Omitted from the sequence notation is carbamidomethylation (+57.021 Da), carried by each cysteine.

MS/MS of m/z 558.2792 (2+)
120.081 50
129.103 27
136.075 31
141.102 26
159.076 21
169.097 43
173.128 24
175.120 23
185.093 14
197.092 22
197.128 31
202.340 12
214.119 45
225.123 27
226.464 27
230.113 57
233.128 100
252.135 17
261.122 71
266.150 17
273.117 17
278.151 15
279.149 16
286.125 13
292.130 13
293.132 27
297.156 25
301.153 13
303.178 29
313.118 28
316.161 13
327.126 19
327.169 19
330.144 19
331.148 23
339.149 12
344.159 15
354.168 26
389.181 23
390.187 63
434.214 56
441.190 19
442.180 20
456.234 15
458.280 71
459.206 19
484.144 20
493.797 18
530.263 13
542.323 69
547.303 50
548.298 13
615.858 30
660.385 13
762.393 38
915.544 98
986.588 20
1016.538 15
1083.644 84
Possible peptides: {"[-17.0265]-QIESQLMQR": "99%"}
Modified residues: cyclisation to pyroglutamate on the N-terminus
Chemical formula: C46H78N14O16S
Monoisotopic mass: 1114.5441 Da
Intensity explained: 17%
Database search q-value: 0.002
Fragment matches:
- 434.214: y3
- 547.303: y4
- 762.393: y6
- 197.128: a2
- 303.178: y2
- 225.123: b2
- 354.168: b3
- 175.120: y1
- 441.190: b4

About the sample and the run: Proteolytic enzyme: trypsin. How were the spectra acquired? On orbitrap, using HCD.